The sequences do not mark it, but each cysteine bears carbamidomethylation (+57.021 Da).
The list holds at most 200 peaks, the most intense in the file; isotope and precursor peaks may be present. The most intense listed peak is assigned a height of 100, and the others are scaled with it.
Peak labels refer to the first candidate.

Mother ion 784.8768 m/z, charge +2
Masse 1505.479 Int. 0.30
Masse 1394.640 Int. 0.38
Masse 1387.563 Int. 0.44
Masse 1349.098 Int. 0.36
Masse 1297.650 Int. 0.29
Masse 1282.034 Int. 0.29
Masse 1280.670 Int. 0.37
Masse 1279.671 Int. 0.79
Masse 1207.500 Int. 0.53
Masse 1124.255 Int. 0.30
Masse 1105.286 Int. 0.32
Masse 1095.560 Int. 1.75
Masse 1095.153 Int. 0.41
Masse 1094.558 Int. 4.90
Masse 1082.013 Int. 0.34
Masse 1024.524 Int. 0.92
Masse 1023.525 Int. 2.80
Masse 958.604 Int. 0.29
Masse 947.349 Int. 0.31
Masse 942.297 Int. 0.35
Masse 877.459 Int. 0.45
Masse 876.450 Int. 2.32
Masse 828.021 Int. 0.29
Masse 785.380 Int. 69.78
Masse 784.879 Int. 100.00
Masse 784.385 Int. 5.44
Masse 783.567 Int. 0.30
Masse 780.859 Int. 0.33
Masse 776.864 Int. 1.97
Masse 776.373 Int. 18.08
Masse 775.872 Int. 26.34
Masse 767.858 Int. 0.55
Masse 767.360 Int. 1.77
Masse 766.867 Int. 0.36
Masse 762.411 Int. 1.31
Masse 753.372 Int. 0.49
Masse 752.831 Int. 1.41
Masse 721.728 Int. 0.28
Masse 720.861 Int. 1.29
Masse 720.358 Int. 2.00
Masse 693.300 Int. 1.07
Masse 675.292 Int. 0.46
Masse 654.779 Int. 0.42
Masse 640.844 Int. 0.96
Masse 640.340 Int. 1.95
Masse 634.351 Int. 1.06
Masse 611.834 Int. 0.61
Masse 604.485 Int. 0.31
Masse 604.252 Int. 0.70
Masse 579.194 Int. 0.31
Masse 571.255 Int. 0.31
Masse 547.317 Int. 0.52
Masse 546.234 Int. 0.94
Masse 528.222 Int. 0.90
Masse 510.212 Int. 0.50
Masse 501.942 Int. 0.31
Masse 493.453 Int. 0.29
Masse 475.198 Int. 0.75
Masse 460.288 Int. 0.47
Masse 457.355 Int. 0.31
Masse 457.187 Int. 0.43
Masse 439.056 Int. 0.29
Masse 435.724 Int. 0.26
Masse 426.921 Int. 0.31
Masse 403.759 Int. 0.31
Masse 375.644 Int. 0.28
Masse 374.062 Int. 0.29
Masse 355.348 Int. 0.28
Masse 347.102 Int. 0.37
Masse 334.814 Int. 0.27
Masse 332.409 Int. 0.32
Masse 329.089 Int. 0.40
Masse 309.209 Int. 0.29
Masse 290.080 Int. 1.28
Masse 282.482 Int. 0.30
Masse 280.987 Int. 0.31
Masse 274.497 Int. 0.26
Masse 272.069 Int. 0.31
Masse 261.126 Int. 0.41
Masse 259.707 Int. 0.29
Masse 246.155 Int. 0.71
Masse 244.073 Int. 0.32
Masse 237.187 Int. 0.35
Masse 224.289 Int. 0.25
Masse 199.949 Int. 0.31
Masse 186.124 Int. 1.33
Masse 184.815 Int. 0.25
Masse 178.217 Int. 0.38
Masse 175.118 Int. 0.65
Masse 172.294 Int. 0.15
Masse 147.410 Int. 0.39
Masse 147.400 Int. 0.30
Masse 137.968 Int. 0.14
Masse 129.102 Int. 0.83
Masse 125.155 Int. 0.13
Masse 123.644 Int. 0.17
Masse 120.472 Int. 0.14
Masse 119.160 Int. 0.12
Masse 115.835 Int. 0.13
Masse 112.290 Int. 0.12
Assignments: 175.118 [y1]; 186.124 [int(GK)]; 246.155 [y2]; 272.069 [b2-H2O]; 290.080 [b2]; 329.089 [b3-H2O]; 347.102 [b3]; 457.187 [b4-H2O]; 460.288 [y4]; 475.198 [b4]; 528.222 [b5-H2O]; 546.234 [b5]; 547.317 [y5]; 611.834 [y11²⁺]; 634.351 [y6]; 640.340 [y12²⁺]; 640.844 [y12²⁺ iso1]; 675.292 [b6-H2O]; 693.300 [b6]; 720.358 [y13²⁺]; 720.861 [y13²⁺ iso1]; 762.411 [y7]; 775.872 [precursor-H2O²⁺]; 776.373 [precursor-H2O²⁺ iso1]; 784.879 [precursor²⁺]; 785.380 [precursor²⁺ iso1]; 876.450 [y8]; 877.459 [y8 iso1]; 1023.525 [y9]; 1024.524 [y9 iso1]; 1094.558 [y10]; 1095.560 [y10 iso1]; 1279.671 [y12]; 1280.670 [y12 iso1]; 1394.640 [b13]
Best hit: ECGKAFNQSSTLAR
Certainty: 0.99
Close rivals: -
Mods: only the fixed ones
Formula: C64H105N21O23S
Calculated mass: 1567.7413 Da
Share of listed intensity explained: 89%
Stretches of unproven order: T11-L12

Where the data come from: Recorded for this sample: run type: standard. Method used for fragmentation: HCD. The sample consists of synthetic peptides.